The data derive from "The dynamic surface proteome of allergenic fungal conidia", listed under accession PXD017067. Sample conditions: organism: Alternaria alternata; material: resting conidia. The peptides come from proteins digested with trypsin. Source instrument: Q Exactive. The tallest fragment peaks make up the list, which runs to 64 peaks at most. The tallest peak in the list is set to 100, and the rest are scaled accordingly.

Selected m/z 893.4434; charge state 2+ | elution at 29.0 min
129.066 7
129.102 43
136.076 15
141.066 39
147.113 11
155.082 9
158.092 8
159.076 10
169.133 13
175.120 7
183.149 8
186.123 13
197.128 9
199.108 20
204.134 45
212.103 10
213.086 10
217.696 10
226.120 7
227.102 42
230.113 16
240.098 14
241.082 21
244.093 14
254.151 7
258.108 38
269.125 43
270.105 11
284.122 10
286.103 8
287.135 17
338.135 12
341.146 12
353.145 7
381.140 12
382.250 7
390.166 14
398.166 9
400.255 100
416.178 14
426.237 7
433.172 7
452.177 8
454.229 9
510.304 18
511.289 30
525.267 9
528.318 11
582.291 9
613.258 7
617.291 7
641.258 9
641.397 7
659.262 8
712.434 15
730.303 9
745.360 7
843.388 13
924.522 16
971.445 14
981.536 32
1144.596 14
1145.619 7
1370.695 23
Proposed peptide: GTQEPEYGPDAIQPVGK
How sure: 0.90
Elemental formula: C78H120N20O28 | Mass error: +7.9 ppm | Intensity explained: 75% | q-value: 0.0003
Assignments:
- 129.102: y1-H2O
- 136.076: immonium Y
- 141.066: b2-H2O
- 147.113: y1
- 155.082: int(GP)
- 159.076: b2
- 169.133: int(PV-CO)
- 186.123: y2-H2O
- 197.128: int(PV)
- 199.108: int(EP-CO)
- 204.134: y2
- 212.103: int(TQ-H2O)
- 213.086: int(PD)
- 226.120: int(QP)
- 227.102: int(EP)
- 230.113: int(TQ)
- 240.098: int(QE-H2O)
- 254.151: int(PVG)
- 258.108: int(QE)
- 269.125: b3-H2O
- 270.105: b3-NH3
- 284.122: int(PDA)
- 287.135: b3
- 341.146: int(GPDA)
- 390.166: int(PEY)
- 398.166: b4-H2O
- 400.255: y4
- 416.178: b4
- 433.172: int(YGPD)
- 511.289: y5-NH3
- 525.267: int(PDAIQ)
- 528.318: y5
- 641.397: y6
- 712.434: y7
- 924.522: y9
- 981.536: y10
- 1144.596: y11
- 1370.695: y13